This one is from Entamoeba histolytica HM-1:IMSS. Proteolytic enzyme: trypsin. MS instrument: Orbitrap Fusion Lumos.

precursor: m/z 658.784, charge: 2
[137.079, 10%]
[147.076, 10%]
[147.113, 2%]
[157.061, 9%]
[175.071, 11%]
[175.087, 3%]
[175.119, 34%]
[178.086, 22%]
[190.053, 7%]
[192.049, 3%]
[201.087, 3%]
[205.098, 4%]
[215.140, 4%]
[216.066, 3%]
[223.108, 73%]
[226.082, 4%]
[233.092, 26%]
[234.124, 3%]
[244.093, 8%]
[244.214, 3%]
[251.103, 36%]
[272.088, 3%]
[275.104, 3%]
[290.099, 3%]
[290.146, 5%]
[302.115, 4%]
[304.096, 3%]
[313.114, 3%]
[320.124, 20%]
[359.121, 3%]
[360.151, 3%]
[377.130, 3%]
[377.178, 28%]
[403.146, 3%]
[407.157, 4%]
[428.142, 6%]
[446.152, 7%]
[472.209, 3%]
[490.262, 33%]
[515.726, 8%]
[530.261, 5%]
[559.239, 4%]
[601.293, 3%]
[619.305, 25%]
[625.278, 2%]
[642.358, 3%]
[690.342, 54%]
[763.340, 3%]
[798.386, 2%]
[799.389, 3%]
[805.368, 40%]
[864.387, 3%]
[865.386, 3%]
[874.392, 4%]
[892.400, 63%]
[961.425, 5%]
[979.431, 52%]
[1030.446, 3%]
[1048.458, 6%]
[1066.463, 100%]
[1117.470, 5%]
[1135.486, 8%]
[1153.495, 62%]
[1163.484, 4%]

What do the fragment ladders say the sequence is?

Precursor (2+) at m/z 658.784: neutral mass 1315.553 Da.

y series, read from the C-terminus, starting from water plus a proton (19.018):
y1 175.119: +156.101 = R
y2 290.146: +115.027 = D
y3 377.178: +87.032 = S
y4 490.262: +113.084 = L/I
y5 619.305: +129.043 = E
y6 690.342: +71.037 = A
y7 805.368: +115.026 = D
y8 892.400: +87.032 = S
y9 979.431: +87.031 = S
y10 1066.463: +87.032 = S
y11 1153.495: +87.032 = S
From the end of the y ladder to the whole peptide (MH+): 163.07 = Y

The sequence assigned to this spectrum is YSSSSDAEISDR, and its computed mass is 1315.553 Da. The mass differences alone cannot distinguish L from I.

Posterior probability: 0.99
Interpreted peaks: 147.076 is internal SS-CO, 157.061 is internal SS-H2O, 175.071 is internal SS, 175.119 is y1, 201.087 is internal AE, 223.108 is a2, 233.092 is b2-H2O, 251.103 is b2, 272.088 is internal SSD-H2O, 290.099 is internal SSD, 290.146 is y2, 320.124 is b3-H2O, 360.151 is y3-NH3, 377.130 is internal SSSD, 377.178 is y3, 403.146 is internal SDAE, 407.157 is b4-H2O, 490.262 is y4, 601.293 is y5-H2O, 619.305 is y5, 690.342 is y6, 805.368 is y7, 874.392 is y8-H2O, 892.400 is y8, 961.425 is y9-H2O, 979.431 is y9, 1048.458 is y10-H2O, 1066.463 is y10, 1135.486 is y11-H2O, 1153.495 is y11